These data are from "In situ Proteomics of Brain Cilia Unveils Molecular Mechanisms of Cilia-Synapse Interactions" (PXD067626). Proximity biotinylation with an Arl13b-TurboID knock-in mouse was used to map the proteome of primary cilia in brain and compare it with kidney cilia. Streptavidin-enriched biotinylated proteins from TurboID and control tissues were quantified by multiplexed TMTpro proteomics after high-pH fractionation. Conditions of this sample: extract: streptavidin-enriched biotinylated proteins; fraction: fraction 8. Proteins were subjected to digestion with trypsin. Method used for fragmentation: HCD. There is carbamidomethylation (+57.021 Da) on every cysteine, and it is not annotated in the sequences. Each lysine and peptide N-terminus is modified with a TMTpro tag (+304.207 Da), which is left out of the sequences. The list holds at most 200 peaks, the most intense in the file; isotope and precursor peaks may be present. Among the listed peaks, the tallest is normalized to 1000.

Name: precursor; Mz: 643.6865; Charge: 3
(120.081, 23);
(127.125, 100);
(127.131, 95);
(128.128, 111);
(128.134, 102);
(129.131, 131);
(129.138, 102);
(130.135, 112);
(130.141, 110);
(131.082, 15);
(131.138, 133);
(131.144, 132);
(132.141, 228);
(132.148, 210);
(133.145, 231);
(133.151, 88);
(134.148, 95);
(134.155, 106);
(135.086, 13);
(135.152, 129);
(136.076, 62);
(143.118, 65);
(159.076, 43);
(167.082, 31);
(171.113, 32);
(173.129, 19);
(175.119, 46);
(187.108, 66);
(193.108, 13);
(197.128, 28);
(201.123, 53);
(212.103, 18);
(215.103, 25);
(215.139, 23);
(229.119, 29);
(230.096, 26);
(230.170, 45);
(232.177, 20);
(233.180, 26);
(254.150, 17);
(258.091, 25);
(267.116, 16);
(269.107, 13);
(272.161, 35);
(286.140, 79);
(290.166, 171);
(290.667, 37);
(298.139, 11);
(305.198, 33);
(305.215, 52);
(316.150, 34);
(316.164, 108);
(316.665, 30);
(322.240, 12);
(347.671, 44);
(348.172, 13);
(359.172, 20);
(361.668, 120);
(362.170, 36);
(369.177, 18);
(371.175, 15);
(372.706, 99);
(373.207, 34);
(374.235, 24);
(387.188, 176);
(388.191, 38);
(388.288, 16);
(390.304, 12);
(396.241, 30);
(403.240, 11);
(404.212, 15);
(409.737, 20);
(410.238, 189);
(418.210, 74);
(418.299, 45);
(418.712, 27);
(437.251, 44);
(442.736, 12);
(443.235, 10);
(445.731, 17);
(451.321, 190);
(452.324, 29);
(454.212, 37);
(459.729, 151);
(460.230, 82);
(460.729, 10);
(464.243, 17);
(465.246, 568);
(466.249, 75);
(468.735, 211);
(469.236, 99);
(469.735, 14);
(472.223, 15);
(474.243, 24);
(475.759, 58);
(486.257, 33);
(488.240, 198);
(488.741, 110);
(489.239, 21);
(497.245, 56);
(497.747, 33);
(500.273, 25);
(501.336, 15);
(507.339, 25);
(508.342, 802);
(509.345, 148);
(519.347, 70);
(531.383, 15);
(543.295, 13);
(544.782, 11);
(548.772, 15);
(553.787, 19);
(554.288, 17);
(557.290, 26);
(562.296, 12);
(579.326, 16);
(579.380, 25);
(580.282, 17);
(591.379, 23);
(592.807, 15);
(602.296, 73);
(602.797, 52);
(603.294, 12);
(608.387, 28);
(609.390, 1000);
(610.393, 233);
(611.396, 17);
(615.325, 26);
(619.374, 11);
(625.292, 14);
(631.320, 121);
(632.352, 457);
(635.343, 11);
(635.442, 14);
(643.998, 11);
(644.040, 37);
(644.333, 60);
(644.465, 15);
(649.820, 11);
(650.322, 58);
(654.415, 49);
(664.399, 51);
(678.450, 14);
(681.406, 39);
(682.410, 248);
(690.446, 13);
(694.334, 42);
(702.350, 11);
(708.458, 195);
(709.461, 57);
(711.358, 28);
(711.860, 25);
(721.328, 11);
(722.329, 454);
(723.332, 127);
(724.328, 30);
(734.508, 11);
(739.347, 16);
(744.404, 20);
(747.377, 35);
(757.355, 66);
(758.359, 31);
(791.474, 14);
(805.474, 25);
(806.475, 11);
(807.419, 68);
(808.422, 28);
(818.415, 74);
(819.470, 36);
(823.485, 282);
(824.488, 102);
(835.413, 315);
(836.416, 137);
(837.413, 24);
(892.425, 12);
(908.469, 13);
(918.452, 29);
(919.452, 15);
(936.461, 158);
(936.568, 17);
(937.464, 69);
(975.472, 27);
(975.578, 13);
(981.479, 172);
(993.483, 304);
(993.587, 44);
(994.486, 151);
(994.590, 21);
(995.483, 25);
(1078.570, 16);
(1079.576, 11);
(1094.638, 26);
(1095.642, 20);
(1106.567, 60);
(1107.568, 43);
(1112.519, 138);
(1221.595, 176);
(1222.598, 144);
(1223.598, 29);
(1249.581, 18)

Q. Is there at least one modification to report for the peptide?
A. No reportable modification.

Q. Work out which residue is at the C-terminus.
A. Lysine, symbol K.

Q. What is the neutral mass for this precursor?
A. 1928.038 Da; that is (m/z − 1.00728) times 3.

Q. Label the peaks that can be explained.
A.
y1	451.321
y2	508.342
y3	609.390
y3 2+	305.198
y4	708.458
y5	823.485
y6	936.568
y7	993.587
y8	1094.638
b1	465.246
b2	562.296
b3	722.329
b4	835.413
b5	936.461
b6	993.483
b7	1106.567
b8	1221.595
y3-H2O	591.379
y4-H2O	690.446
y5-H2O	805.474
y5-H2O 2+	403.240
y7-H2O	975.578
b5-H2O	918.452
b6-H2O	975.472
a1	437.251
a3	694.334
a4	807.419
a5	908.469
a7	1078.570
int TG-CO	131.082
int GL-CO	143.118
int TG	159.076
int GL	171.113
int VT-CO	173.129
int DV-CO	187.108
int LT-H2O	197.128
int VT	201.123
int DV	215.103
int LT	215.139
int LD	229.119
int PC-CO	230.096
int LTG-H2O	254.150
int PC	258.091
int LTG	272.161
int GLD	286.140
int DVT-H2O	298.139
int DVT	316.150
int PCL	371.175
int TGLD	387.188
int PCLT	472.223
intact tag	305.215
reporter	127.125
reporter	127.131
reporter	128.128
reporter	128.134
reporter	129.131
reporter	129.138
reporter	130.135
reporter	130.141
reporter	131.138
reporter	131.144
reporter	132.141
reporter	132.148
reporter	133.145
reporter	133.151
reporter	134.148
reporter	134.155
reporter	135.152
int TGLD iso1	388.191
y1 iso1	452.324
b1 iso1	466.249
y2 iso1	509.345
y3 iso1	610.393
y3 iso2	611.396
y4 iso1	709.461
b3 iso1	723.332
y5-H2O iso1	806.475
a4 iso1	808.422
y5 iso1	824.488
b4 iso1	836.416
b4 iso2	837.413
b5-H2O iso1	919.452
b5 iso1	937.464
b6 iso1	994.486
y7 iso1	994.590
b6 iso2	995.483
a7 iso1	1079.576
y8 iso1	1095.642
b7 iso1	1107.568
b8 iso1	1222.598
b8 iso2	1223.598

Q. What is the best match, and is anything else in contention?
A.
#1 CPCLTGLDVTGK (confidence 0.99)